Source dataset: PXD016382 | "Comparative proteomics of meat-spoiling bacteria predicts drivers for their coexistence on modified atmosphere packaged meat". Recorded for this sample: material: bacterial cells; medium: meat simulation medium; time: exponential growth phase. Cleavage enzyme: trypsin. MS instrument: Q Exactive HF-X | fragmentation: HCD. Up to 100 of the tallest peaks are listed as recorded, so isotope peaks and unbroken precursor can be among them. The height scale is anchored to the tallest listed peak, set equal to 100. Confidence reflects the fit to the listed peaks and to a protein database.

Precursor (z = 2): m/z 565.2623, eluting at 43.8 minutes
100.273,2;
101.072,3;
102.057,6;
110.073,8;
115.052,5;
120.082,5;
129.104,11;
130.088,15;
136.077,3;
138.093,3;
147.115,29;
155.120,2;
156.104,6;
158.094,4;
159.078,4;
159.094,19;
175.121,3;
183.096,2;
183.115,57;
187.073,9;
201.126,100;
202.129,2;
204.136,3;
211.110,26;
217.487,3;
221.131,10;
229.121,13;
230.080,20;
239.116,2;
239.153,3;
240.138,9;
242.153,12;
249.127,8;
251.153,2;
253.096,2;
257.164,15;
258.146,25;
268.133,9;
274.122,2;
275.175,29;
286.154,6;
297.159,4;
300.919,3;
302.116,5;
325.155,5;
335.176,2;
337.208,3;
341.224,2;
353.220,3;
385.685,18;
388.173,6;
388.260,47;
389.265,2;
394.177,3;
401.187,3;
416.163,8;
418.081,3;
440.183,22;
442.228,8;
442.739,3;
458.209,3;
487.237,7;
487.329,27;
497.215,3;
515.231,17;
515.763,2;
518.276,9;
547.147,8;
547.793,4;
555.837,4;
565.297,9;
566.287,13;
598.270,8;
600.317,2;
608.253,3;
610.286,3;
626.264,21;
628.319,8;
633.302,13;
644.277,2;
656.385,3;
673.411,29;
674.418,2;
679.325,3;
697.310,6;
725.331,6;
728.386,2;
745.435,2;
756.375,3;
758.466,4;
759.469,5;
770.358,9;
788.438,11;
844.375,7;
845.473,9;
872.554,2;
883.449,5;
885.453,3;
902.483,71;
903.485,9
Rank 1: DAVFSSGMMGK
Estimated confidence: 90%
Next best: none found
Chemical formula: C47H76N12O16S2 | Calculated mass: 1128.4944 Da | Precursor error: +13.9 ppm | Explained intensity: 13% | Observed mass: 1128.510 Da
Annotation:
120.08: imm(F)
129.10: y1-H2O
130.09: y1-NH3
147.12: y1
159.08: a2
187.07: b2
204.14: y2
258.15: a3
268.13: b3-H2O
335.18: y3
610.29: y6
697.31: y7
844.38: y8
Probable second peptide in the scan: EVGGDWVIQK (2+), giving b2 229.12, y2 275.18, y3 388.26, y4 487.33, b6 644.28, y5 673.41, y6 788.44, y8 902.48